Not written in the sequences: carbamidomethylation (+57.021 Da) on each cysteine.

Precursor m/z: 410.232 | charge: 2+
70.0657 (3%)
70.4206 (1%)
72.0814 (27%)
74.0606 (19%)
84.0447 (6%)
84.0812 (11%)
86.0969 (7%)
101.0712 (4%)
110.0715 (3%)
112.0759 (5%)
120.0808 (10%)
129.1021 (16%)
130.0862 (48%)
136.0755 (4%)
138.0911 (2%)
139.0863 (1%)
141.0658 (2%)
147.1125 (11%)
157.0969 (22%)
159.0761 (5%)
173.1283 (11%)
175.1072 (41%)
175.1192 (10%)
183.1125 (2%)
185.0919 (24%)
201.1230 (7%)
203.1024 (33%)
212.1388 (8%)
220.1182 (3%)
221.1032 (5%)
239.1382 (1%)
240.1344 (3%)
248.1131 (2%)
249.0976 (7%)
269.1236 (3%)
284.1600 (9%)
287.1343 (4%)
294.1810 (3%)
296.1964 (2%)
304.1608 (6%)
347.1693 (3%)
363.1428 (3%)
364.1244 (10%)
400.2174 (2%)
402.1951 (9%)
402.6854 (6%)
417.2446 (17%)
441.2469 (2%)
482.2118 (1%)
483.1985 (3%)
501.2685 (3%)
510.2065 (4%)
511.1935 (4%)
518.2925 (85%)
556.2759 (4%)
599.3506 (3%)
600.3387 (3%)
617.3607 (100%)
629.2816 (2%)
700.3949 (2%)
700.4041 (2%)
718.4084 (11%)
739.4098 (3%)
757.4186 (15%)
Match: TTVTLER
Confidence in the match: firm
Runners-up: none found
Modifications: none
Share of listed intensity explained: 63%
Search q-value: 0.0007
Neutral mass: 818.449 Da
Residues the ladder does not order: none
Identified fragments: 175.1192 [y1] | 304.1608 [y2] | 417.2446 [y3] | 518.2925 [y4] | 617.3607 [y5] | 718.4084 [y6] | 203.1024 [b2] | 287.1343 [y2-NH3] | 400.2174 [y3-NH3] | 501.2685 [y4-NH3] | 599.3506 [y5-H2O] | 600.3387 [y5-NH3] | 700.3949 [y6-H2O] | 185.0919 [b2-H2O] | 284.1600 [b3-H2O] | 74.0606 [a1] | 175.1072 [a2] | 173.1283 [internal TV-CO] | 183.1125 [internal TV-H2O] | 201.1230 [internal TV] | 72.0814 [imm(V)] | 84.0447 [imm(E-H2O)] | 86.0969 [imm(L/I)]

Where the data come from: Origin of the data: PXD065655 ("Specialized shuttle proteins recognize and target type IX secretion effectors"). The biological material was derived from Flavobacterium johnsoniae. Sample details: strain: CJ1827 (streptomycin-resistant derivative of ATCC 17061); material: cell lysate; medium: Casitone Yeast Extract (CYE); extract: anti-GFP co-immunoprecipitation after DSSO cross-linking. The protease here was trypsin. Acquisition instrument: Q Exactive Plus. Multiply charged fragments may be listed at their singly charged m/z, since the data were charge-deconvoluted.